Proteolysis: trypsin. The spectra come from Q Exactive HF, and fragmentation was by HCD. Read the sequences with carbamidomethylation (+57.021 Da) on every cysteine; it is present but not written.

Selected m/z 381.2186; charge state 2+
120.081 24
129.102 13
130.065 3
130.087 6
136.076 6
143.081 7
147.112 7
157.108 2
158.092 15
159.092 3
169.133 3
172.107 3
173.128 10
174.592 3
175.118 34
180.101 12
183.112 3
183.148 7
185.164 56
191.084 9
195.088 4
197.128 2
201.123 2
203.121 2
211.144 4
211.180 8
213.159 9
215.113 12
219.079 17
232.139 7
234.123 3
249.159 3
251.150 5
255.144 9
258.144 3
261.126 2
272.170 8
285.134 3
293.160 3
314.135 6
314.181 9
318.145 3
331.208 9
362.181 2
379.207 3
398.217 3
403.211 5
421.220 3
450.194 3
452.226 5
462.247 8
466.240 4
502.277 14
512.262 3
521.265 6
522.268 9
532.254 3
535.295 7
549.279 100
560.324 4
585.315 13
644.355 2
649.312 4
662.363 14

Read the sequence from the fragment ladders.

For the precursor at m/z 381.2186 in charge state 2+, the neutral mass is 760.423 Da.

y series, C-terminal residue first, counted from water plus a proton (19.018):
y1 175.118: +156.100 = R
y2 232.139: +57.021 = G
y3 331.208: +99.069 = V
y4 462.247: +131.039 = M
y5 549.279: +87.032 = S
y6 662.363: +113.084 = L/I
From the final y ion to the full peptide (MH+): 99.07 = V

This spectrum was matched to VISMVGR, which has a computed mass of 760.427 Da. The mass differences alone cannot distinguish L from I.

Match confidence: 0.99
Explained peaks: 175.118 y1; 232.139 y2; 331.208 y3; 462.247 y4; 549.279 y5; 662.363 y6; 213.159 b2; 157.108 y1-H2O; 158.092 y1-NH3; 215.113 y2-NH3; 314.181 y3-NH3; 532.254 y5-NH3; 644.355 y6-H2O; 185.164 a2; 173.128 IS-CO internal; 183.112 IS-H2O internal; 191.084 SM-CO internal; 201.123 IS internal; 219.079 SM internal; 318.145 SMV internal